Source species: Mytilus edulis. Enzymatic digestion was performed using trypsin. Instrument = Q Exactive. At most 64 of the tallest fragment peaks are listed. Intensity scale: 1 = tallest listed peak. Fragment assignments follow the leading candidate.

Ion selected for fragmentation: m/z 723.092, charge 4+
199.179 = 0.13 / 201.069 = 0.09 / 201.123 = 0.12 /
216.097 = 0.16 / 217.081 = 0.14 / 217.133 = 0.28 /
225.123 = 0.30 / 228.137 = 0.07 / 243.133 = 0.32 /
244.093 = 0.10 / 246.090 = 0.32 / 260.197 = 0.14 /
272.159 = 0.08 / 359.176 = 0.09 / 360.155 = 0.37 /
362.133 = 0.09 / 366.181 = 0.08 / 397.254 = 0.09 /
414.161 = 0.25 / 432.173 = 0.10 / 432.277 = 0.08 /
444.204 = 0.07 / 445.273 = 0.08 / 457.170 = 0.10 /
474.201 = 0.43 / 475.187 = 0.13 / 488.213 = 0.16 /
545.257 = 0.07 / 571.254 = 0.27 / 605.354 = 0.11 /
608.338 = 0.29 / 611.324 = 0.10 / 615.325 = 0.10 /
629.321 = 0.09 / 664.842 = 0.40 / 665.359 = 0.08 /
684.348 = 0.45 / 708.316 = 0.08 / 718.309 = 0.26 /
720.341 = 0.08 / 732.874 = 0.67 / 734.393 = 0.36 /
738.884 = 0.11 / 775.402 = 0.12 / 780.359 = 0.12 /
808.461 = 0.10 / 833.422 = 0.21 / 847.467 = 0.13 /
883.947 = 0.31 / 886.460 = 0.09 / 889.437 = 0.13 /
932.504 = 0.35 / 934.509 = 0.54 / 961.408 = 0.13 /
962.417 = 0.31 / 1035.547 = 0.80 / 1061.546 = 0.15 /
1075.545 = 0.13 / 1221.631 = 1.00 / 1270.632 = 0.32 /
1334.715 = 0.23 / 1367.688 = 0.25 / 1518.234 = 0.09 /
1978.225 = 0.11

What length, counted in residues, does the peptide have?
Residue count: 24.

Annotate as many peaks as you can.
* 260.20 = y2
* 397.25 = y3
* 605.35 = y5
* 734.39 = y6
* 847.47 = y7
* 934.51 = y8
* 1035.55 = y9
* 1221.63 = y10
* 611.32 = y10^2
* 1334.72 = y11
* 775.40 = y13^2
* 246.09 = b2
* 359.18 = b3
* 474.20 = b4
* 571.25 = b5
* 718.31 = b6
* 961.41 = b8
* 457.17 = b4-NH3
* 360.16 = int(DPF)
* 432.17 = int(TDSQ)
* 488.21 = int(PFDQ)

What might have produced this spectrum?
#1 MNLDPFDQYTDSQIWTSLEHAHLK | 99%